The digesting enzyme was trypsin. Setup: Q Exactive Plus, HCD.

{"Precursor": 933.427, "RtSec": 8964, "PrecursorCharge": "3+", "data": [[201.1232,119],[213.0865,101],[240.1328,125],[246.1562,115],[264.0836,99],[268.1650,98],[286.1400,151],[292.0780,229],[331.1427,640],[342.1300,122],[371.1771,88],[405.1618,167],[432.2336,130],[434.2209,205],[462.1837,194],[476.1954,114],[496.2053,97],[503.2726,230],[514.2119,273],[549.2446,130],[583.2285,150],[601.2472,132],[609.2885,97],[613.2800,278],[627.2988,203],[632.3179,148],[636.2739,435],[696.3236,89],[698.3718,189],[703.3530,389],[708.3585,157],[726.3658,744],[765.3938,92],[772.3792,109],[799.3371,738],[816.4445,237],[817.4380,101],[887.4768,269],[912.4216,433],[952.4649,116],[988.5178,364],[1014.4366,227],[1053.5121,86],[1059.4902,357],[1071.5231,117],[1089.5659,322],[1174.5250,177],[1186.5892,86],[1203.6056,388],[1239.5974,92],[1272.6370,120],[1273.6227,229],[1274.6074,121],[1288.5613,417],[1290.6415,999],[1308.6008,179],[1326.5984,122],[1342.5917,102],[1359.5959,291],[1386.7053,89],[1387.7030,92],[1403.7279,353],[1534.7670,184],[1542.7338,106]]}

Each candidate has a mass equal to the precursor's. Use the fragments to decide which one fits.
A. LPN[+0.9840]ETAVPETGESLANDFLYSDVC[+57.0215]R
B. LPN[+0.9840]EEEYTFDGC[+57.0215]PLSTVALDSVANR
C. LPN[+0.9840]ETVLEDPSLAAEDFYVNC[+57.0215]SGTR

A fits best. Count the b and y ions that match: 14 for A, 0 for B and 0 for C.

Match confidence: 0.90
Fragment matches:
y3+: 434.2209
y4+: 549.2446
y5+: 636.2739
y6+: 799.3371
y7+: 912.4216
y8+: 1059.4902
y9+: 1174.5250
y10+: 1288.5613
y11+: 1359.5959
b6+: 627.2988
b7+: 726.3658
b9+: 952.4649
b10+: 1053.5121
b13+: 1326.5984
y11-NH3+: 1342.5917
b6-H2O+: 609.2885
b7-H2O+: 708.3585
b13-H2O+: 1308.6008
a7+: 698.3718
internal AVP: 268.1650
internal PN[+0.9840]E: 342.1300
internal PN[+0.9840]ETA: 514.2119
internal PETGES: 601.2472
internal PN[+0.9840]ETAV: 613.2800